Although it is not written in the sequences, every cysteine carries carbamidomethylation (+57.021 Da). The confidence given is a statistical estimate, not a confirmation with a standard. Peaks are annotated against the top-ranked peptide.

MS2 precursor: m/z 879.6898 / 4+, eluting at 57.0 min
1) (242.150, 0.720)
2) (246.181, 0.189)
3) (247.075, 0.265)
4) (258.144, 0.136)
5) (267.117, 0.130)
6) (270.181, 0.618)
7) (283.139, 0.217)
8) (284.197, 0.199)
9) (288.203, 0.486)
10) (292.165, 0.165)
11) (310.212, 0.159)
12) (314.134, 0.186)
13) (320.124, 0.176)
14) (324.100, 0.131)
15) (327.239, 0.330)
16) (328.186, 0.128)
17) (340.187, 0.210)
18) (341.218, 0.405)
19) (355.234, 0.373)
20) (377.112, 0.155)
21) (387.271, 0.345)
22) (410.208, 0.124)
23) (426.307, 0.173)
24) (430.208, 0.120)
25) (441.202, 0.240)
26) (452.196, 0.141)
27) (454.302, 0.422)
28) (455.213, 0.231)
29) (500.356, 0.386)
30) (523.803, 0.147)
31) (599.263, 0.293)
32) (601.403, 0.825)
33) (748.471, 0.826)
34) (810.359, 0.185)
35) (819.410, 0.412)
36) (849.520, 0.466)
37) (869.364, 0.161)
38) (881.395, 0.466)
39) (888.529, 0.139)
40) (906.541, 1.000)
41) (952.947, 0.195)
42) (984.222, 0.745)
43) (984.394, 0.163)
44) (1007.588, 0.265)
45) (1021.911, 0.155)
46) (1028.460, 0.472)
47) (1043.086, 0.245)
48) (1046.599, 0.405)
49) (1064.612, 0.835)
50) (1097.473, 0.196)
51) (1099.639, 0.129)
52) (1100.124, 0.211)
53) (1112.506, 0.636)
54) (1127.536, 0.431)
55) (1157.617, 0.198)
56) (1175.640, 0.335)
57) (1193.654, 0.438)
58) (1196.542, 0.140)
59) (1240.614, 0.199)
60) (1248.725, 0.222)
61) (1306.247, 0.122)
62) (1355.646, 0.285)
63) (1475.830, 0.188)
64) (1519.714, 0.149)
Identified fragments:
mz,ion
288.203,y2
387.271,y3
500.356,y4
601.403,y5
748.471,y6
849.520,y7
906.541,y8
1007.588,y9
1064.612,y10
1193.654,y11
292.165,b2
452.196,b3
599.263,b4
810.359,b6
881.395,b7
441.202,b7++
1028.460,b8
1127.536,b9
1240.614,b10
1355.646,b11
952.947,b15++
1112.506,b18++
888.529,y8-H2O
1046.599,y10-H2O
523.803,y10-H2O++
1175.640,y11-H2O
258.144,int. KE
283.139,int. PNA
320.124,int. FGD
324.100,int. YC
328.186,int. VLD
430.208,int. FPNA
Leading candidate: KYCFPNAFVLDYKEEFGDVEGTGTFTLVLR
Probability correct: 99%
Mods: only the fixed ones
Formula: C163H239N37O48S
Error: +5.2 ppm
Cleavages seen: 21 of 29
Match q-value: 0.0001
From protein: Membrane-associated protease 1 (RIL182_02785, C7GEE9)
Protein positions: 95-124
Protein's organism: Roseburia intestinalis

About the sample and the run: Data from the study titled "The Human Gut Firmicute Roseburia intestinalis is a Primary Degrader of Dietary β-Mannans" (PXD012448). Sampled organism(s): Roseburia intestinalis L1-82. The peptides come from proteins digested with trypsin. Fragment spectra were generated by HCD and measured on Q Exactive.